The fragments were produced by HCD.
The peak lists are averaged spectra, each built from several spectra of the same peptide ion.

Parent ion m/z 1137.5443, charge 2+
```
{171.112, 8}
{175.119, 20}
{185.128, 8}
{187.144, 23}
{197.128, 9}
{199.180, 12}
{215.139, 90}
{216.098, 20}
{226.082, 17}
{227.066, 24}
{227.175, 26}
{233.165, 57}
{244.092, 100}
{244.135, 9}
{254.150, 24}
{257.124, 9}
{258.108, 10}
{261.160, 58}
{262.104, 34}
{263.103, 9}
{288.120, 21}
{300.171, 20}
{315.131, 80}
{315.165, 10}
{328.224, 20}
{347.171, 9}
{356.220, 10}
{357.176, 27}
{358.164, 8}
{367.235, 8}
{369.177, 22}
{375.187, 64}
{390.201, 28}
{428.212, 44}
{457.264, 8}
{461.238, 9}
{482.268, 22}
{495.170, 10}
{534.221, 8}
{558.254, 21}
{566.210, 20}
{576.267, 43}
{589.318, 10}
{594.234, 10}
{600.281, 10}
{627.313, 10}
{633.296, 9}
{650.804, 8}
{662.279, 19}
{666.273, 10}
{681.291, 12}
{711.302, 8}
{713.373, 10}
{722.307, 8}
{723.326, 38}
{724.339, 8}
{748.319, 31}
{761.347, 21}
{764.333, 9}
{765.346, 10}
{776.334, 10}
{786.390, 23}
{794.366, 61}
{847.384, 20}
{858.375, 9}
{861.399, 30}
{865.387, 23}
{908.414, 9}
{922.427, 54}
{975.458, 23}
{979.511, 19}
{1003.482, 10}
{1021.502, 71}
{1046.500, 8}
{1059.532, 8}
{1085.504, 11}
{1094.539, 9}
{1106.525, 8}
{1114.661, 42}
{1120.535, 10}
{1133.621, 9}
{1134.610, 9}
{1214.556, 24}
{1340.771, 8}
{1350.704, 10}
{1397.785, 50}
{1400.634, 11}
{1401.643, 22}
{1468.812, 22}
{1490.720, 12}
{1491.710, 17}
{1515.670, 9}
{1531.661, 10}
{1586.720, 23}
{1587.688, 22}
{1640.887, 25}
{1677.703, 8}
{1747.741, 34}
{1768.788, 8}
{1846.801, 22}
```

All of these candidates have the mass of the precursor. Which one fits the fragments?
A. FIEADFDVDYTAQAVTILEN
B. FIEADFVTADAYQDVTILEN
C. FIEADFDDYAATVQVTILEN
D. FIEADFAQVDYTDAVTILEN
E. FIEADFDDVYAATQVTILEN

The answer is D, FIEADFAQVDYTDAVTILEN. The number of matched b and y ions is 11 for A, 10 for B, 9 for C, 14 for D and 10 for E.

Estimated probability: 99%
What each peak is: y2 262.104, y3 375.187, y5 589.318, b2 261.160, b3 390.201, b4 461.238, b5 576.267, b6 723.326, b7 794.366, b8 922.427, b9 1021.502, b12 1400.634, b13 1515.670, b14 1586.720, y2-H2O 244.092, y3-H2O 357.176, y3-NH3 358.164, y10-H2O 1120.535, b5-H2O 558.254, b9-H2O 1003.482, b16-H2O 1768.788, a2 233.165, internal TDA 288.120, internal TIL 328.224, internal FAQ 347.171, internal ILE 356.220, internal TILE 457.264, internal DYTD 495.170, y2 iso1 263.103, b6 iso1 724.339